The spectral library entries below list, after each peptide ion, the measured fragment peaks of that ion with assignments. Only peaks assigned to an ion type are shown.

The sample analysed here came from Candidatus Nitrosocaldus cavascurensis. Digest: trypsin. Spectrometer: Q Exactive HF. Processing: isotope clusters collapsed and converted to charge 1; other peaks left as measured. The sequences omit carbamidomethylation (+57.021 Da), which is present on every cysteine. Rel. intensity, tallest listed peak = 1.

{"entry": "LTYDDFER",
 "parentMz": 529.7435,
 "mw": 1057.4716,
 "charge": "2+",
 "ions": [[74.060, 0.06, "immonium T"], [84.045, 0.06, "immonium E-H2O"], [86.097, 1.00, "immonium L/I"], [112.087, 0.01, "immonium R-NH3"], [120.081, 0.04, "immonium F"], [136.075, 0.42, "immonium Y"], [158.092, 0.02, "y1-NH3"], [175.119, 0.19, "y1"], [187.144, 0.44, "a2"], [197.128, 0.04, "b2-H2O"], [215.139, 0.26, "b2"], [237.123, 0.15, "int. TY-CO"], [247.107, 0.03, "int. TY-H2O"], [251.102, 0.02, "int. YD-CO"], [265.118, 0.03, "int. TY"], [279.097, 0.02, "int. YD"], [287.135, 0.03, "y2-NH3"], [304.161, 0.02, "y2"], [360.191, 0.02, "b3-H2O"], [394.124, 0.04, "int. YDD"], [422.676, 0.01, "y6²⁺"], [434.203, 0.01, "y3-NH3"], [451.229, 0.26, "y3"], [495.172, 0.01, "int. TYDD"], [549.231, 0.01, "y4-NH3"], [566.255, 0.32, "y4"], [664.258, 0.02, "y5-NH3"], [681.282, 0.46, "y5"], [827.323, 0.02, "y6-NH3"], [844.345, 0.95, "y6"], [927.379, 0.05, "y7-H2O"], [945.392, 0.46, "y7"]]}
Confidence: 99%

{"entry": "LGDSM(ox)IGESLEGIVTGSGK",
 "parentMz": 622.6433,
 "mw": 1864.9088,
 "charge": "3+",
 "ions": [[129.102, 0.08, "y1-H2O"], [143.118, 0.11, "a2"], [147.113, 0.07, "y1"], [171.112, 0.09, "b2"], [173.128, 0.10, "int. SL-CO"], [187.071, 0.06, "int. GE"], [201.123, 0.12, "int. SL"], [204.134, 0.10, "y2"], [215.139, 0.05, "int. LE-CO"], [243.133, 0.07, "int. LE"], [291.166, 0.10, "y3"], [330.166, 0.06, "int. ESL"], [348.187, 0.34, "y4"], [449.235, 0.81, "y5"], [492.211, 0.05, "a5"], [520.207, 0.14, "b5"], [530.289, 0.05, "y6-H2O"], [548.303, 0.82, "y6"], [569.293, 0.07, "b6-CH4SO"], [633.290, 0.14, "b6"], [661.386, 0.08, "y7"], [690.312, 0.06, "b7"], [718.409, 1.00, "y8"], [829.440, 0.17, "y9-H2O"], [847.449, 0.50, "y9"], [888.373, 0.36, "b9-H2O"], [906.382, 0.18, "b9"], [1001.453, 0.07, "b10-H2O"], [1019.467, 0.07, "b10"], [1205.530, 0.09, "b12"]]}
Confidence: 99%